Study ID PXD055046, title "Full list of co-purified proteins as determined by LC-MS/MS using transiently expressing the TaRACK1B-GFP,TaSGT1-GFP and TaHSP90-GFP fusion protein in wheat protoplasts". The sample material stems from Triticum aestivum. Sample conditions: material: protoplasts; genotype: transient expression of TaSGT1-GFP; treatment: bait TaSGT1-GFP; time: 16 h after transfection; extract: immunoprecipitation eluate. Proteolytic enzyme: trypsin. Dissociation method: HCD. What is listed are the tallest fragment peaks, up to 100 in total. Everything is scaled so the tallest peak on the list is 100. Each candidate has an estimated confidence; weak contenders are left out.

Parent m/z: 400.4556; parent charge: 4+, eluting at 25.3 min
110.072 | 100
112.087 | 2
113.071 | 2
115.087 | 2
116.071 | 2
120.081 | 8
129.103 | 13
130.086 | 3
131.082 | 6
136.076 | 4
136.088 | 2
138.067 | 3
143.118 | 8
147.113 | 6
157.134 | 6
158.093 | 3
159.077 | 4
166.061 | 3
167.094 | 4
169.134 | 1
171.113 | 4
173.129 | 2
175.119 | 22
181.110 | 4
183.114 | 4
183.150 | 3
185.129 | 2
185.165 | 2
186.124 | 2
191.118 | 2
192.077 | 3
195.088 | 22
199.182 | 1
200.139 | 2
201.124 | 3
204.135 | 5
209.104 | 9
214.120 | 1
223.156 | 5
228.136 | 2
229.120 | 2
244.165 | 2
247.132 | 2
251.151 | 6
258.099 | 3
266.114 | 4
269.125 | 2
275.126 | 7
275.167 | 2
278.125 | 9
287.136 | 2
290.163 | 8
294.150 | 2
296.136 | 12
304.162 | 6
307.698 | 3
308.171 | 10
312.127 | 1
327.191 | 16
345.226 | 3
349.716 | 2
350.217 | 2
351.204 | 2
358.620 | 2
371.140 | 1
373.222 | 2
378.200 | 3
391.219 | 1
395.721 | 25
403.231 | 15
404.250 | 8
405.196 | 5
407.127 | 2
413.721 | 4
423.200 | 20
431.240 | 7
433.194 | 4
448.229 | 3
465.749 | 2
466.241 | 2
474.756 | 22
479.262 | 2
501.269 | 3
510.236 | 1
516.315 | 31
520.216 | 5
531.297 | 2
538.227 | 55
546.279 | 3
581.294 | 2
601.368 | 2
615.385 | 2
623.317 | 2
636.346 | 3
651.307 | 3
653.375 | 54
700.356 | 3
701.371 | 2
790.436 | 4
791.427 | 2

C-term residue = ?
Arginine (R)

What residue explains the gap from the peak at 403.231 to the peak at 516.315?
A residue mass of 113.084, that of leucine or isoleucine (L/I), matches the observed gap of 113.084.

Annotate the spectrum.
175.119,y1 +R
304.162,y2 +E
403.231,y3 +V
516.315,y4 +L
653.375,y5 +H
327.191,y5 2+
790.436,y6 +H
395.721,y6 2+
431.240,y7 2+ +A
474.756,y8 2+ +S
531.297,y9 2+ +L
195.088,b2 +HG
308.171,b3 +L
423.200,b4 +D
538.227,b5 +D
651.307,b6 +L
405.196,b8 2+ +SA
158.093,y1-NH3
287.136,y2-NH3
636.346,y5-NH3
465.749,y8-H2O 2+
466.241,y8-NH3 2+
290.163,b3-H2O
520.216,b5-H2O
167.094,a2
510.236,a5
623.317,a6
131.082,int. SA-CO
143.118,int. GL-CO
159.077,int. SA
171.113,int. GL
173.129,int. LS-CO
181.110,int. AH-CO
183.114,int. LS-H2O
201.124,int. LS
209.104,int. AH
223.156,int. HL-CO
229.120,int. LD
247.132,int. HH-CO
251.151,int. HL
275.126,int. HH
278.125,int. SAH-H2O
296.136,int. SAH
350.217,int. HLV
433.194,int. SAHH
479.262,int. HLVE
110.072,immonium H
112.087,immonium R-NH3

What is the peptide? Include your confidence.
HGLDDLSAHHLVER
Confidence: secure

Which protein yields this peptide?
Pantothenate kinase 2 (LOC123112822, A0A3B6LQX3), residues 429 to 442 (other genes whose proteins hold it: 3).

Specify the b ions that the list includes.
b2, b3, b4, b5, b6 and b8.